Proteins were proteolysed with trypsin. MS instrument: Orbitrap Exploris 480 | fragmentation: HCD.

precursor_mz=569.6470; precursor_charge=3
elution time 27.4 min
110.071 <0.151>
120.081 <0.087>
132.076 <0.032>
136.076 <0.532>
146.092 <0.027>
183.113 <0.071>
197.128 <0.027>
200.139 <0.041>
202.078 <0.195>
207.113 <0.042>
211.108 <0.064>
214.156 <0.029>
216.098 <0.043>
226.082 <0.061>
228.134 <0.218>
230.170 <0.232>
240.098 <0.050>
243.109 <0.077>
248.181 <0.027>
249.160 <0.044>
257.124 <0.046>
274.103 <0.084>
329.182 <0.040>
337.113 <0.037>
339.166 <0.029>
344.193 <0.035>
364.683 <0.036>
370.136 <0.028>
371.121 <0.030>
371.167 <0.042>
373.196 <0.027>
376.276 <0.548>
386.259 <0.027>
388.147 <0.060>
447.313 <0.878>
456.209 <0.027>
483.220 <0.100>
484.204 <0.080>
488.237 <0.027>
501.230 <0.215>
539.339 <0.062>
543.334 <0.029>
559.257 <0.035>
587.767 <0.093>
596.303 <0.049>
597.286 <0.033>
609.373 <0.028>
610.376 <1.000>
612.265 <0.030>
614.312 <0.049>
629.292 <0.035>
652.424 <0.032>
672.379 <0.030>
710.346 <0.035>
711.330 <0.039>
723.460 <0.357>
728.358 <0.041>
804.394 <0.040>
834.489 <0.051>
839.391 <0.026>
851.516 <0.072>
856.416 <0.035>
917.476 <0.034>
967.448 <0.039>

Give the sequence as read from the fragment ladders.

Since the precursor at m/z 569.6470 has charge 3+, its neutral mass is 1705.919 Da.

y series (read from the C-terminus; start 19.018, water plus a proton):
y1 376.276: +357.258 = K(+229.16)
y2 447.313: +71.037 = A
y3 610.376: +163.063 = Y
y4 723.460: +113.084 = L/I
y5 851.516: +128.056 = Q
From the final y ion to the whole peptide (MH+): 855.41 = an unresolved gap

In the b series, reading runs from the N-terminus and begins at a proton (1.007):
b2 228.134: +227.127 = a gap that could be A + R, or L/I + N, or Q + V
b3 329.182: +101.048 = T
b5 501.230: +172.048 = a gap that could be D + G
b6 614.312: +113.082 = L/I
b7 728.358: +114.046 = N
b8 856.416: +128.058 = Q

Reading, N- to C-terminus: {227.127}T{172.048}LNQQLYAK[TMT6plex] (unresolved stretches are given as masses). L = Leu or Ile.

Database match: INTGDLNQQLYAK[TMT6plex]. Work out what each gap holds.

The gap of 227.127 is IN, calculated 227.127.
The gap of 172.048 is GD, calculated 172.048.
The peptide's calculated mass is 1705.920 Da.

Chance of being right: 0.99
Identified fragments:
376.276	y1+
447.313	y2+
610.376	y3+
723.460	y4+
851.516	y5+
228.134	b2+
329.182	b3+
501.230	b5+
614.312	b6+
728.358	b7+
856.416	b8+
834.489	y5-NH3+
211.108	b2-NH3+
483.220	b5-H2O+
484.204	b5-NH3+
596.303	b6-H2O+
597.286	b6-NH3+
710.346	b7-H2O+
711.330	b7-NH3+
839.391	b8-NH3+
967.448	b9-NH3+
200.139	a2+
216.098	int(NT)
243.109	int(NQ)
257.124	int(QQ)
274.103	int(TGD)
371.167	int(NQQ)
388.147	int(NTGD)
136.076	Y immonium
230.170	tag ion